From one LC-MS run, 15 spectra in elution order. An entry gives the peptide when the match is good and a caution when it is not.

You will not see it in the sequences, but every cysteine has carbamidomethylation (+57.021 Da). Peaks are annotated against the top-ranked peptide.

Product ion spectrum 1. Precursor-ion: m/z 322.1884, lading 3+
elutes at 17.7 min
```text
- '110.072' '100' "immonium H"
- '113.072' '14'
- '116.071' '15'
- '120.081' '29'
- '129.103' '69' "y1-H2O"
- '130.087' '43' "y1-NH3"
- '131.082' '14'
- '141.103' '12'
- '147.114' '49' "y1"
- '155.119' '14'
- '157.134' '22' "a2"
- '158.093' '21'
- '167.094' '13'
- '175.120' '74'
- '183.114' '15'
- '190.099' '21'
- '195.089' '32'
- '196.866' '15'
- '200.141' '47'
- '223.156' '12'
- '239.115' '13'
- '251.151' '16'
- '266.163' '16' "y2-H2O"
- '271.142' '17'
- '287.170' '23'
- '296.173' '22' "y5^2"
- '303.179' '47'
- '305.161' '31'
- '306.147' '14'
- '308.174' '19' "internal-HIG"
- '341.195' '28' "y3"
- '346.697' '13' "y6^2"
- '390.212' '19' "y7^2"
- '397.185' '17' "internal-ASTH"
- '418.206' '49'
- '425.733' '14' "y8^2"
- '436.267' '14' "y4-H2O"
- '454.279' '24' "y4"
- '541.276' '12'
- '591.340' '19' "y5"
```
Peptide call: IASTHIGHK selected as M+1 (firm)
PTMs: none; Calculated monoisotopic mass: 962.5298 Da

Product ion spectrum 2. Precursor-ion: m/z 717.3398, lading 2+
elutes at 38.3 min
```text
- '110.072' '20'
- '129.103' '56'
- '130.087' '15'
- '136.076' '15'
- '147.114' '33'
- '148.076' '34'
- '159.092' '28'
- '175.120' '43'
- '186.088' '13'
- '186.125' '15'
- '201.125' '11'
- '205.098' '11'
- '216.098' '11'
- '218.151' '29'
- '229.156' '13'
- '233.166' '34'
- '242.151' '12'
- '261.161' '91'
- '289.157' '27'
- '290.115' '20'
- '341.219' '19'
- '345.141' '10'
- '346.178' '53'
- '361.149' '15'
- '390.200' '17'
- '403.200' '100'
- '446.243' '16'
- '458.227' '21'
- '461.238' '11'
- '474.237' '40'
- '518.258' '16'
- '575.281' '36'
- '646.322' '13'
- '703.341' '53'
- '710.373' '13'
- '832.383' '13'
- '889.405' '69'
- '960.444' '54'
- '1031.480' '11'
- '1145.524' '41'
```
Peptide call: no reliable match

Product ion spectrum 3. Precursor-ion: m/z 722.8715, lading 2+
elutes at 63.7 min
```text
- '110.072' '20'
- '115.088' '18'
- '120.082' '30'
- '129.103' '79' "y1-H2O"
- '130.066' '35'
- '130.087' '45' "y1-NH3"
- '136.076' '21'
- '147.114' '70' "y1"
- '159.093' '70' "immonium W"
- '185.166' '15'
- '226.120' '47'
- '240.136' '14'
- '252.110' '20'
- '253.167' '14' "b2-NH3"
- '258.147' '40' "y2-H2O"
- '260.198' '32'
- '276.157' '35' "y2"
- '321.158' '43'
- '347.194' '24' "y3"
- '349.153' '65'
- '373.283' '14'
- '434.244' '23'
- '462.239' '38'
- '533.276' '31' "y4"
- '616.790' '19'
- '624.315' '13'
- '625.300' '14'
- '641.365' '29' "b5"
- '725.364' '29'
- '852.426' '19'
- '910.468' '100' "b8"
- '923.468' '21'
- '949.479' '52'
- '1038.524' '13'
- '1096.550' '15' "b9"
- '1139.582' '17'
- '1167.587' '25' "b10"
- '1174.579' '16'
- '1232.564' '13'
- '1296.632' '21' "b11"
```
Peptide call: LRELEGPDWAEK selected as M+2 (good)
PTMs: none; Calculated monoisotopic mass: 1441.7201 Da

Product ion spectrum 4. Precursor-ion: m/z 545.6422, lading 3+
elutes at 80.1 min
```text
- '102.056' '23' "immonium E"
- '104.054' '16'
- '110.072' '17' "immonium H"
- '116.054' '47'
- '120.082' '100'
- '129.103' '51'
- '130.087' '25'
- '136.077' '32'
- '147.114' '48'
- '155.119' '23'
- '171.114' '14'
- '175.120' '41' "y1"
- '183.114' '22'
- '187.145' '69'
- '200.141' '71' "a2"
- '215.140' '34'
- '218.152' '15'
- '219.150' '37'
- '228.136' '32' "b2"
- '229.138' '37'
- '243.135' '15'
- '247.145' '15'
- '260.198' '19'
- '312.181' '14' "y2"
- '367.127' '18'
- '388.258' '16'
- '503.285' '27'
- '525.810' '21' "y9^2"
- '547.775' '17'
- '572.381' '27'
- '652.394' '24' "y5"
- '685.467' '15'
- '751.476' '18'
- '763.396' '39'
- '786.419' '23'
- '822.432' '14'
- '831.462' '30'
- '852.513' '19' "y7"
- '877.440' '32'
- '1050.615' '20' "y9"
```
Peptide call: NLLENPTTVQLVHR selected as M+1 (good)
PTMs: none; Calculated monoisotopic mass: 1632.8948 Da

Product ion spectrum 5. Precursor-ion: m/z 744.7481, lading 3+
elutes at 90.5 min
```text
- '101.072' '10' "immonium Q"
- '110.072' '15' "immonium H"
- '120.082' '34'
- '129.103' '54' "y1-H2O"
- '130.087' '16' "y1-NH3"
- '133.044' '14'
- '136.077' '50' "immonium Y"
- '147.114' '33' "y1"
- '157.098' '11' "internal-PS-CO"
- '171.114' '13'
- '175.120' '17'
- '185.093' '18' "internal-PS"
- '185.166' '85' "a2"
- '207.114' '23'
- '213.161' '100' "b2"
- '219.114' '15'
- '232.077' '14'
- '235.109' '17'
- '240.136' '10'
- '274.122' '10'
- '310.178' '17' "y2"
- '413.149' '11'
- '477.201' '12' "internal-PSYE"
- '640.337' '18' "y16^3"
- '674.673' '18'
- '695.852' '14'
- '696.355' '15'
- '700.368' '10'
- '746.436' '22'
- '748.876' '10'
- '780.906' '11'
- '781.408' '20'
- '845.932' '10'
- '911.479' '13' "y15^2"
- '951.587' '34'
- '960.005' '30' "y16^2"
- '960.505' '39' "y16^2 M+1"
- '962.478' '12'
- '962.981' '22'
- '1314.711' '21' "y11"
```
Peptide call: VIVPSYEKPIHESLSQIYK selected as M+2 (good)
PTMs: none; Calculated monoisotopic mass: 2229.2045 Da

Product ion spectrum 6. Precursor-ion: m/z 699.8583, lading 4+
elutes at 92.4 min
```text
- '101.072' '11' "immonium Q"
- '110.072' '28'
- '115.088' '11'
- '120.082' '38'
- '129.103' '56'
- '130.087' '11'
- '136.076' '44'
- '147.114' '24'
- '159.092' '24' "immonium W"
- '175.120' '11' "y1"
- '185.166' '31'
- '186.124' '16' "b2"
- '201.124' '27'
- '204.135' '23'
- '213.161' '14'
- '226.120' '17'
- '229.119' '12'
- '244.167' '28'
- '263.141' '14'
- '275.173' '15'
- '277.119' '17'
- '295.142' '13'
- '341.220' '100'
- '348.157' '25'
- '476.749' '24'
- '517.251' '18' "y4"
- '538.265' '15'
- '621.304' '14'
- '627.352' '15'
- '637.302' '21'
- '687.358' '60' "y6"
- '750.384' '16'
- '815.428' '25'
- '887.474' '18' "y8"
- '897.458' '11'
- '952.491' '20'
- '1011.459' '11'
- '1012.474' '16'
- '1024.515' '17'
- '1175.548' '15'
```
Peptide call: GKPLDLEEDKDWVGTPQSIGINNNR selected as M+1 (tentative)

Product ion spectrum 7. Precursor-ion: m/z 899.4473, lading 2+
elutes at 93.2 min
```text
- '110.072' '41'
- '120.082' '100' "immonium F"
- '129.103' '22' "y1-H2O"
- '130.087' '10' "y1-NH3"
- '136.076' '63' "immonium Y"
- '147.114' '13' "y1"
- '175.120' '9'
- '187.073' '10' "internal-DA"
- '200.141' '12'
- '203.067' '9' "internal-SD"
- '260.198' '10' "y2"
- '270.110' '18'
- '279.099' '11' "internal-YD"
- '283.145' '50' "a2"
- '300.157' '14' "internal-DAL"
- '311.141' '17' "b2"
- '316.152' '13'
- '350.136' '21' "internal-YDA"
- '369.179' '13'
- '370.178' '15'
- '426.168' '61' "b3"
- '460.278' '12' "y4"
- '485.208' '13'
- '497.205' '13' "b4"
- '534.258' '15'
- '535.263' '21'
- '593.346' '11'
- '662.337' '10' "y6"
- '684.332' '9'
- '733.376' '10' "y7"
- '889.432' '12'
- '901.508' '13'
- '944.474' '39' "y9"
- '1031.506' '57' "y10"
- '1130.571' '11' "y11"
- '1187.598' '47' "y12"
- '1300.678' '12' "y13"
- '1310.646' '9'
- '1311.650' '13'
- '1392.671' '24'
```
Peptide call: FYDALGVSPNASDAELK selected as M+1 (firm)
PTMs: none; Calculated monoisotopic mass: 1795.8628 Da

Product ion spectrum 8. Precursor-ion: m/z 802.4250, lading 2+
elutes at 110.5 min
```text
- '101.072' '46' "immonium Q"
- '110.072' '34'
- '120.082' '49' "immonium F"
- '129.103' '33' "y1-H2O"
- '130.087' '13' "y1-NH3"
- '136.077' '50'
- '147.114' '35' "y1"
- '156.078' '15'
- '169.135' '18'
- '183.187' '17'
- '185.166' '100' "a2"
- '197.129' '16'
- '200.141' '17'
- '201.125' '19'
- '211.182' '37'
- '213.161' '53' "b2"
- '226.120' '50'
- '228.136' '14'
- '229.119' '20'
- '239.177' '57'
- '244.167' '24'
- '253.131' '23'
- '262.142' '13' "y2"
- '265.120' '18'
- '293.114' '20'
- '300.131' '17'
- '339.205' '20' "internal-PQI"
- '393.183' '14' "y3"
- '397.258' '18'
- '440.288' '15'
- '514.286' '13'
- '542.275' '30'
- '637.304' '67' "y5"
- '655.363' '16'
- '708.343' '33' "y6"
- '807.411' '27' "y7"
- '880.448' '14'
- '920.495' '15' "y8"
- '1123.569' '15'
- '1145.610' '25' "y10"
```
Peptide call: LVEDPQIVAPFMDK selected as M+2 (firm)
PTMs: none; Calculated monoisotopic mass: 1600.8171 Da

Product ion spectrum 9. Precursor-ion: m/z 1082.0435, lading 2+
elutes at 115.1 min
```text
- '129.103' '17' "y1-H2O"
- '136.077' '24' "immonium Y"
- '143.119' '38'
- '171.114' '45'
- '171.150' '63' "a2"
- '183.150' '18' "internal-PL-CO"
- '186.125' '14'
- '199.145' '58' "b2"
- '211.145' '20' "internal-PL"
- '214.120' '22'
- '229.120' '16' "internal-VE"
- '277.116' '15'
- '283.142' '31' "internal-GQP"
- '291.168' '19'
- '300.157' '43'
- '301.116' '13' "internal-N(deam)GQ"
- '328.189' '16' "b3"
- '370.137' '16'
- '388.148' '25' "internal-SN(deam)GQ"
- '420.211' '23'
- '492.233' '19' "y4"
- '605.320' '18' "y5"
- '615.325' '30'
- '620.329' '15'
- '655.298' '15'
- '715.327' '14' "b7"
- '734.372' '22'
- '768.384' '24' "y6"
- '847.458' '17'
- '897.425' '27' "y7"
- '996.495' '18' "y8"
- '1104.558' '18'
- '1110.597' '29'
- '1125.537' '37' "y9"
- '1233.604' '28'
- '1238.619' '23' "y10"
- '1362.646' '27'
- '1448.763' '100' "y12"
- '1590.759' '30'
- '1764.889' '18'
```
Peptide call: VVESN(deam)GQPLIEVEYLDETK (good)
PTMs: deamidation on N5; Calculated monoisotopic mass: 2162.0631 Da

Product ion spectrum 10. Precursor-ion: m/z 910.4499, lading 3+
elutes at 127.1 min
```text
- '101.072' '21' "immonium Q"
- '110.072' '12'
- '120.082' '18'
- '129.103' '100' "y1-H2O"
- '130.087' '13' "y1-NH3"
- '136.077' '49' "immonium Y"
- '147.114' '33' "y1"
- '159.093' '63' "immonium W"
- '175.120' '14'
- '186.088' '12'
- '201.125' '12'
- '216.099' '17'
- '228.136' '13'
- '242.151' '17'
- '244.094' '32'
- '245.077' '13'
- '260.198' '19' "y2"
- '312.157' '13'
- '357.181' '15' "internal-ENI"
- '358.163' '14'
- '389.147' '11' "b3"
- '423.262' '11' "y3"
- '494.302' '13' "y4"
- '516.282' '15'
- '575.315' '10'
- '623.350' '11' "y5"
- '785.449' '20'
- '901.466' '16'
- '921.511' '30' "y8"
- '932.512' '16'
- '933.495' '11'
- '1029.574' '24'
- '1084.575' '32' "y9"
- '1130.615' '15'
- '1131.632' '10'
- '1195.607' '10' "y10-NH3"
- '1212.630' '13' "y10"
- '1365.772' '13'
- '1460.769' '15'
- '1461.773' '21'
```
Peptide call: SDWENIDKANETLQYGQLEAYLK selected as M+1 (good)
PTMs: none; Calculated monoisotopic mass: 2727.3028 Da

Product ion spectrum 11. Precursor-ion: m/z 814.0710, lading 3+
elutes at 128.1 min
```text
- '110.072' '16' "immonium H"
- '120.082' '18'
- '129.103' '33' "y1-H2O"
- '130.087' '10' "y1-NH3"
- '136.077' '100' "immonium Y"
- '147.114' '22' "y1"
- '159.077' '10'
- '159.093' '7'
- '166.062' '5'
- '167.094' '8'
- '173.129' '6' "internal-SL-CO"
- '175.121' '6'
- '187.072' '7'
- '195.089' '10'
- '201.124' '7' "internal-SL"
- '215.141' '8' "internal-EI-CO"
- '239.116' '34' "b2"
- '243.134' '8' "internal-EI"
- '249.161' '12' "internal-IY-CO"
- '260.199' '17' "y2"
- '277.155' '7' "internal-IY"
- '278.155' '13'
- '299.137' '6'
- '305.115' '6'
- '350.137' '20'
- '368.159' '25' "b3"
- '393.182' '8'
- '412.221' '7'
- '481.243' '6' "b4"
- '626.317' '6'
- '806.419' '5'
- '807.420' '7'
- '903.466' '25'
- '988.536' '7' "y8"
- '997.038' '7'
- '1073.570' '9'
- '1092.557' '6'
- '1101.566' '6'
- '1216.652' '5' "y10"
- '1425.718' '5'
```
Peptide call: THEIYSYSLEDLDKLEQDLK selected as M+1 (good)
PTMs: none; Calculated monoisotopic mass: 2438.1853 Da

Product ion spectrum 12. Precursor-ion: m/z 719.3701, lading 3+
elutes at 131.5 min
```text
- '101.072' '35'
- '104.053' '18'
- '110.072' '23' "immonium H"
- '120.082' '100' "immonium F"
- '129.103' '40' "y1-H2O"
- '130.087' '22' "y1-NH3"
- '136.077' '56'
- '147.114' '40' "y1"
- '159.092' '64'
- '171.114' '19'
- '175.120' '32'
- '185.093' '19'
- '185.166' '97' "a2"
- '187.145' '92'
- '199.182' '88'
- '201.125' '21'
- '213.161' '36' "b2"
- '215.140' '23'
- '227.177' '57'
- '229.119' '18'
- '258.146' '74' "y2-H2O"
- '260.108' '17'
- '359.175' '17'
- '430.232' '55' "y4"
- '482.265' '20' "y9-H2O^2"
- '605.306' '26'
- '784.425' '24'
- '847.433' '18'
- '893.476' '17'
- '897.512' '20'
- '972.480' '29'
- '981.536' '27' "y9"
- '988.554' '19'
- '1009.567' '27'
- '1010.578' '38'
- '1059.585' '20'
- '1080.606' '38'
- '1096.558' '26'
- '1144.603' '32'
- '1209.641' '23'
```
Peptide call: IVSDFDFTTFHLSTLPGEK selected as M+2 (tentative)

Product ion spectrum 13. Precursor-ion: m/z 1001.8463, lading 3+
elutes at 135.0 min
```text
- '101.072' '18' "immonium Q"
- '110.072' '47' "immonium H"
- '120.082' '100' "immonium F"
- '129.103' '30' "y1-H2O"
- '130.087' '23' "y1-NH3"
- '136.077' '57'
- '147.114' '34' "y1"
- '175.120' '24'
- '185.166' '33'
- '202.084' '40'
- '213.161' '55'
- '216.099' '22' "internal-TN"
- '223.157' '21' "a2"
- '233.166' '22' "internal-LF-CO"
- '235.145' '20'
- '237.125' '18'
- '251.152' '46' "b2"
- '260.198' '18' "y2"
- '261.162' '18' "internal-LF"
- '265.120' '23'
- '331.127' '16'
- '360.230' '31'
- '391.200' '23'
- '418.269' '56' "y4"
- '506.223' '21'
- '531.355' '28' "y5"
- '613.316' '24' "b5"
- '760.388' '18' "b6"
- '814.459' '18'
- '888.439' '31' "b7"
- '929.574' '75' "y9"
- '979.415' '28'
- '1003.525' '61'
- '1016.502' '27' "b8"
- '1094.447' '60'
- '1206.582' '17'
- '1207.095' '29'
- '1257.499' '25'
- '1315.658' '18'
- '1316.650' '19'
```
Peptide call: HLFTNFQQGQGTGSDGGNNIGDLLIGTIK selected as M+1 (good)
PTMs: none; Calculated monoisotopic mass: 3001.4894 Da

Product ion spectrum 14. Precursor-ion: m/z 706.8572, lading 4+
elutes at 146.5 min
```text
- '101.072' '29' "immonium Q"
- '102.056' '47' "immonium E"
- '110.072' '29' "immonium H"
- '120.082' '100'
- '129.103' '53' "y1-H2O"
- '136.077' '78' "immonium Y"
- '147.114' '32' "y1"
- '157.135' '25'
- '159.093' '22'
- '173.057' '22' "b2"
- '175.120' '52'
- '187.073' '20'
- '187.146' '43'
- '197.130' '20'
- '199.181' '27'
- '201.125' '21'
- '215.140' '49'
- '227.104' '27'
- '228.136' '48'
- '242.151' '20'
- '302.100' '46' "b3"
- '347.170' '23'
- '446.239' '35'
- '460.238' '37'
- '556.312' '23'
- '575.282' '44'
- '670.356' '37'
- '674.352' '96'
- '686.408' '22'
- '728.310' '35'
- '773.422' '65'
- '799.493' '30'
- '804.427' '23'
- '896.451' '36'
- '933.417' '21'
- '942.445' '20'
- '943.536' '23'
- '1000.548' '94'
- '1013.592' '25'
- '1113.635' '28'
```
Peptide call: DGEITISQTGAILQYLADNYDKEHK selected as M+2 (speculative)

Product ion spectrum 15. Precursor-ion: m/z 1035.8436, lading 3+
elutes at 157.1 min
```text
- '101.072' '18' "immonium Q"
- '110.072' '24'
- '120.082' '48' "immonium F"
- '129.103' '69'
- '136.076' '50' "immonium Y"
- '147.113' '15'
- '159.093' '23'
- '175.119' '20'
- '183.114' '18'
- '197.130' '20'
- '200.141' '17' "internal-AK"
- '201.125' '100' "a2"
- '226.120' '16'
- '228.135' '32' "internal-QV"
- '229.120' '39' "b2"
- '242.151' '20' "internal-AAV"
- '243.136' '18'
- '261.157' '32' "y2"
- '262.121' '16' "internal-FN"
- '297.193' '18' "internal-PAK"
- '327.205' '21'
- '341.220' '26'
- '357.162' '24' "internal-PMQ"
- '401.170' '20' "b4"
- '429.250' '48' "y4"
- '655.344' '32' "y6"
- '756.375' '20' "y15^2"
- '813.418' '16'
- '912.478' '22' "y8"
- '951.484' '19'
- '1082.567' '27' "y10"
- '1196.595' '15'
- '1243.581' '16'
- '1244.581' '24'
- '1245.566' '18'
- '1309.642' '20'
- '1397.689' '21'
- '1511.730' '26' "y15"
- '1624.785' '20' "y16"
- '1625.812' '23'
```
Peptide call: DLGDSPMQVFNYILN(deam)GDAAAVKEPEPAKN selected as M+1 (good)
PTMs: deamidation on N15; Calculated monoisotopic mass: 3103.4808 Da

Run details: The sample was taken from Candida albicans. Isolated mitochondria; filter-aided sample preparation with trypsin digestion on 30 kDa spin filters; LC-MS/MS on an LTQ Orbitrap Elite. The sample: material: isolated mitochondria; extract: FASP trypsin digest. Proteins were subjected to digestion with trypsin. MS/MS on LTQ Orbitrap Elite, fragmentation by HCD.